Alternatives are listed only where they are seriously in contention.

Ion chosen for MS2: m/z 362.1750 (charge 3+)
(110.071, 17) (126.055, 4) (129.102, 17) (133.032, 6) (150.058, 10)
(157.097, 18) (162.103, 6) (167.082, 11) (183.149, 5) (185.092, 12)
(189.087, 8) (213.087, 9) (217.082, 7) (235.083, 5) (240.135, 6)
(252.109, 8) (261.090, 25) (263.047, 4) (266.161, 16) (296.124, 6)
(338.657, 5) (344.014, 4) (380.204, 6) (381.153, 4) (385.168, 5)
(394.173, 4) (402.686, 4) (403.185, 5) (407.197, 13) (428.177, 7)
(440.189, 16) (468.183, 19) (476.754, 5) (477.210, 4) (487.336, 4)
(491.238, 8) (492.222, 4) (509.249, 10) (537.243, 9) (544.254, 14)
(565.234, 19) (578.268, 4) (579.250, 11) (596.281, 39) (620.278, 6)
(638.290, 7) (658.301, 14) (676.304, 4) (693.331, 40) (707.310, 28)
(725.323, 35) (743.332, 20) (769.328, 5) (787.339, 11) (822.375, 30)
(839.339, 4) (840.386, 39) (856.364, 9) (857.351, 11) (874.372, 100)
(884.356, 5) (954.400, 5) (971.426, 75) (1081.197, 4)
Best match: LPSENHKEM
Estimated confidence: 99%
Mods: none | Theoretical neutral mass: 1083.5019 Da | Error: +1.2 ppm | Matched intensity: 50% | Taxon: Homo sapiens
Matched peaks: immonium H 110.071 | y_1 150.058 | a_2 183.149 | y_2-H2O 261.090 | internal NHK 380.204 | internal ENH 381.153 | y_6-H2O^2+ 385.168 | y_6^2+ 394.173 | y_3 407.197 | internal PSEN 428.177 | internal SENH 468.183 | y_8-H2O^2+ 477.210 | internal ENHK 509.249 | y_4 544.254 | internal PSENH 565.234 | y_5 658.301 | internal PSENHK 693.331 | y_6-H2O 769.328 | y_6 787.339 | y_7-H2O 856.364 | y_7-NH3 857.351 | y_7 874.372 | y_8-NH3 954.400 | y_8 971.426

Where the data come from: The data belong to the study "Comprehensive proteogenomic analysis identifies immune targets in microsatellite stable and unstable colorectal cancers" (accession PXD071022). Species of origin: Homo sapiens. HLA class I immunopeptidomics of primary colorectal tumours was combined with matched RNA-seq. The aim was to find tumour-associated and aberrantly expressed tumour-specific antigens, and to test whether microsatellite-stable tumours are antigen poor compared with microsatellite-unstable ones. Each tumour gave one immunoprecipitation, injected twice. The sample: material: primary tumor tissue (rectum); clinical group: rectum adenocarcinoma; extract: HLA class I peptides (W6/32 immunoprecipitation). The samples were not digested with a protease. Spectra were acquired on Orbitrap Ascend.